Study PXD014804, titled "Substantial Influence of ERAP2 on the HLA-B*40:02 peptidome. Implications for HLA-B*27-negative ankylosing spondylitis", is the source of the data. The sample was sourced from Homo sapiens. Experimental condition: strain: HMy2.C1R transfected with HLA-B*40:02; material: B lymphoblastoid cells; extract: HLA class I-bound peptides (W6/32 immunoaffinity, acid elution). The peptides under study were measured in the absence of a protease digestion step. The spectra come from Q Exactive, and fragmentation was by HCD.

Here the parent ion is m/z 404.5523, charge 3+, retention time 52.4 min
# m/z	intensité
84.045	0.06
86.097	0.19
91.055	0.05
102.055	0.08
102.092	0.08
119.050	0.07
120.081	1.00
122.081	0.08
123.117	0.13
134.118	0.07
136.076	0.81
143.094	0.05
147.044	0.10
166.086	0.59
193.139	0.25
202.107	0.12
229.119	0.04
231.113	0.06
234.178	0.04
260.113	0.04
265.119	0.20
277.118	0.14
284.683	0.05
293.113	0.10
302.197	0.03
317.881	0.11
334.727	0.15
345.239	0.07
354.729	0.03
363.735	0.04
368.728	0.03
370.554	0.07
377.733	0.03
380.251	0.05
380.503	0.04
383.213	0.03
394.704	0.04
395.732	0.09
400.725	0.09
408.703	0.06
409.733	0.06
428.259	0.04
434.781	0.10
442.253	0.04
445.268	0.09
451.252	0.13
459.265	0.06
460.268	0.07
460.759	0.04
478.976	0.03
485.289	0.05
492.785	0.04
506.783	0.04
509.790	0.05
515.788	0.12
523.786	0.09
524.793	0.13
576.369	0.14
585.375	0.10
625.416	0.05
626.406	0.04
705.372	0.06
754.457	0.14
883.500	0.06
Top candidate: YEQRKIVEF
Confidence in the match: very strong
Formula: C56H86N14O16 | Calculated mass: 1210.6346 Da | Mass error: +0.4 ppm | Bonds covered: 6 of 8 | Species: Homo sapiens | Neutral mass: 1210.635 Da | Order taken from the database: Q3-K5
Ion assignments:
- 120.081: imm. F
- 136.076: imm. Y
- 166.086: y(1)
- 265.119: a(2)
- 86.097: imm. L/I
- 277.118: y(2)-H2O
- 524.793: y(8)++
- 515.788: y(8)-H2O++
- 293.113: b(2)
- 523.786: b(8)++
- 400.725: b(6)-H2O++
- 102.055: imm. E
- 460.268: y(7)++
- 84.045: imm. E-H2O
- 409.733: b(6)++
- 459.265: b(7)++
- 705.372: b(5)
- 229.119: int(VE)